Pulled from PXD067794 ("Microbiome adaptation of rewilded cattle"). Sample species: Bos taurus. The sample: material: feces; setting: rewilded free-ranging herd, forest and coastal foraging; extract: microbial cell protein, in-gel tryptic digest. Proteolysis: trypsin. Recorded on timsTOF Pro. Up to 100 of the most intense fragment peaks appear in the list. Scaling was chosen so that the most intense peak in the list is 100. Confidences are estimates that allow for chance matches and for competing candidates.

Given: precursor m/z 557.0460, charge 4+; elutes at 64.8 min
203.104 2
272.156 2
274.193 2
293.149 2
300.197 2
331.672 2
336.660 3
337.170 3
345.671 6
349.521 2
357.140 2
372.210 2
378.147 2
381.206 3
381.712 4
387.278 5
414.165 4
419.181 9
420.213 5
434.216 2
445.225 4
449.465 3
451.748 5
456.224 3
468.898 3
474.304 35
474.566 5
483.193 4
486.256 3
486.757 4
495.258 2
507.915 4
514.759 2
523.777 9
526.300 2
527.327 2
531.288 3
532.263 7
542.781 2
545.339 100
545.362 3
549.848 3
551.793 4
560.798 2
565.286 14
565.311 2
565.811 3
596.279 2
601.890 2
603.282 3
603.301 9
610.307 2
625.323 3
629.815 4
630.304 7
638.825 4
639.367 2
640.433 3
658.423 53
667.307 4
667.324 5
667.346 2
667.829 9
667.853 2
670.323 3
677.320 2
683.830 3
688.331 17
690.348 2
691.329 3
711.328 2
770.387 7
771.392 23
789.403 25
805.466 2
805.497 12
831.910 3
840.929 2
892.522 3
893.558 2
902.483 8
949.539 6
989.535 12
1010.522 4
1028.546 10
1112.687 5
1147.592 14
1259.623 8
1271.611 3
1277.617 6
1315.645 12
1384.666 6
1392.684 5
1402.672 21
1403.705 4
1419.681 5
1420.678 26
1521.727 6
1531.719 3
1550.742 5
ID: HSGHLASVLSGTEGSFLASLVR
Confidence: 99%
Modifications: none | Bonds covered: 17 of 21 | Neutral mass: 2224.155 Da | Order not fixed by the main ion series: H1-H4, V21-R22
Identified fragments: y2+ 274.193, b6-H2O++ 293.149, b7-H2O++ 336.660, b7++ 345.671, b11+++ 349.521, y3+ 387.278, b4+ 419.181, b14+++ 445.225, b9++ 451.748, y4+ 474.304, b10-H2O++ 486.256, b10-H2O++ 13C 486.757, b10++ 495.258, b11-H2O++ 514.759, b11++ 523.777, y5-H2O+ 527.327, y10-NH3++ 531.288, b5+ 532.263, y5+ 545.339, b12-H2O++ 565.286, b6+ 603.301, b13-H2O++ 629.815, b13++ 638.825, y6+ 658.423, b14++ 667.324, b8-H2O+ 771.392, b8+ 789.403, y7+ 805.497, b17-H2O++ 831.910, b17++ 840.929, y8+ 892.522, b9+ 902.483, y9+ 949.539, b10+ 989.535, b11-H2O+ 1028.546, b12+ 1147.592, b14-H2O+ 1315.645, b15-H2O+ 1402.672, b15+ 1420.678